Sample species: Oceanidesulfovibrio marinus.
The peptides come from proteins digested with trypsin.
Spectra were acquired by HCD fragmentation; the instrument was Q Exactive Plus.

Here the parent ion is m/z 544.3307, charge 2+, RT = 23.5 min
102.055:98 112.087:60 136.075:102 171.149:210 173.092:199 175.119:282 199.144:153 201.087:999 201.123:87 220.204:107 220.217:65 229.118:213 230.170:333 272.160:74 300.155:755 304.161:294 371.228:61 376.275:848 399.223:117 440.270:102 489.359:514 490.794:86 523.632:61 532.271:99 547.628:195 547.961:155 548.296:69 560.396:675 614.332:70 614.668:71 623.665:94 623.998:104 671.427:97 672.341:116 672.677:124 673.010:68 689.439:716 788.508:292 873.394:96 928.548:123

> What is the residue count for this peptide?
Residue count: 8.

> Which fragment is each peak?
376.275 y1 +K(tmt); 489.359 y2 +I; 560.396 y3 +A; 689.439 y4 +E; 788.508 y5 +V; 201.087 b2 +AE; 300.155 b3 +V; 399.223 b4 +V; 671.427 y4-H2O; 173.092 a2; 272.160 a3; 371.228 a4; 171.149 internal VV-CO; 199.144 internal VV; 201.123 internal EV-CO; 229.118 internal EV; 102.055 imm E; 230.170 intact tag

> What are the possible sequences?
* AEVVEAIK(tmt) (99%)

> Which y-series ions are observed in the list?
y1, y2, y3, y4 and y5.

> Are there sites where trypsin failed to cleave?
No, none.

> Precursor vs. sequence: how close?
Calculated m/z: 544.3317; error: -1.8 ppm.

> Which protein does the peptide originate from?
Large ribosomal subunit protein uL10 (rplJ, A0ABX6NLF8), residues 7 to 14.